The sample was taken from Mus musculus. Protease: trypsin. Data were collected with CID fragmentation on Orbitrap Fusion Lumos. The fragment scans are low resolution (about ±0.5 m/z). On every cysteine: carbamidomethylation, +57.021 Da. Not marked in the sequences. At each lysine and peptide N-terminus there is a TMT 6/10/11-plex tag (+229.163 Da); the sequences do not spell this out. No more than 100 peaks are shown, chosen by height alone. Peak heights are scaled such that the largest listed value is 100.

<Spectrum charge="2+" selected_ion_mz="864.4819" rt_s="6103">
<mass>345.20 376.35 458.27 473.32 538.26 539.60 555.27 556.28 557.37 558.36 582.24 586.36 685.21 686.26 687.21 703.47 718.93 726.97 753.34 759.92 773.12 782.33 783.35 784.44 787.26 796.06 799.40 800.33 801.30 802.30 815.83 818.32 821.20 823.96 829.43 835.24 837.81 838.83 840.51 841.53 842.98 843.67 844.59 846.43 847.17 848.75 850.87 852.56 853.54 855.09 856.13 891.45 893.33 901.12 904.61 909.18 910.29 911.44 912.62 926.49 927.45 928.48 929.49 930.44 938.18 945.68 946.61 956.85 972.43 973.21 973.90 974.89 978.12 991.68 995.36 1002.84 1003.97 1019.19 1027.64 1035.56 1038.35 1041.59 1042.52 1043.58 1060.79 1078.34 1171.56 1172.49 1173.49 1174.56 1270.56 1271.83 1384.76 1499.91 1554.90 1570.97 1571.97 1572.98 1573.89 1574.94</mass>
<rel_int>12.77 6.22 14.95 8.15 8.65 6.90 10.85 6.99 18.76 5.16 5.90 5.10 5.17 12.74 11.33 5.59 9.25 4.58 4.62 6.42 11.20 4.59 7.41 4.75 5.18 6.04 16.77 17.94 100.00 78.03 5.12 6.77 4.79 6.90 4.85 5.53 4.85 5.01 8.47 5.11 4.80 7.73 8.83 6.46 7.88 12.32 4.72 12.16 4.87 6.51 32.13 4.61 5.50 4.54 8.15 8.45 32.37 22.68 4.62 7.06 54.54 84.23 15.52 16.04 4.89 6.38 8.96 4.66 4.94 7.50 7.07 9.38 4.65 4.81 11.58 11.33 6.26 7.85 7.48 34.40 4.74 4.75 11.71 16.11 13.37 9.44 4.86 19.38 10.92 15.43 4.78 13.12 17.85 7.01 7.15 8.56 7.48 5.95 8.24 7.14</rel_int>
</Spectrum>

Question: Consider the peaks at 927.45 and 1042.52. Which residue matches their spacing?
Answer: The spacing comes out at 115.07. That corresponds to aspartate (D), residue mass 115.03.

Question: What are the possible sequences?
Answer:
#1 DLVEDQPFPGLLR [99%]

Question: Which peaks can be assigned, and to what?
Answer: b_1 345.20 | y_4 or b_2 458.27 | y_5-NH3 538.26 | y_5 555.27 | b_3 557.37 | b_3 13C 558.36 | y_10 2+ 586.36 | b_4 686.26 | y_7-NH3 782.33 | b_5-H2O 783.35 | b_5-H2O 13C 784.44 | y_7 799.40 | b_5 801.30 | y_8 927.45 | y_9 1042.52 | y_10 1171.56

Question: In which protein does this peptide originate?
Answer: Mitochondrial mRNA pseudouridine synthase Rpusd3 (Rpusd3, Q14AI6), residues 47 to 59.

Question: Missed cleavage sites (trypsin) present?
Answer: It has none.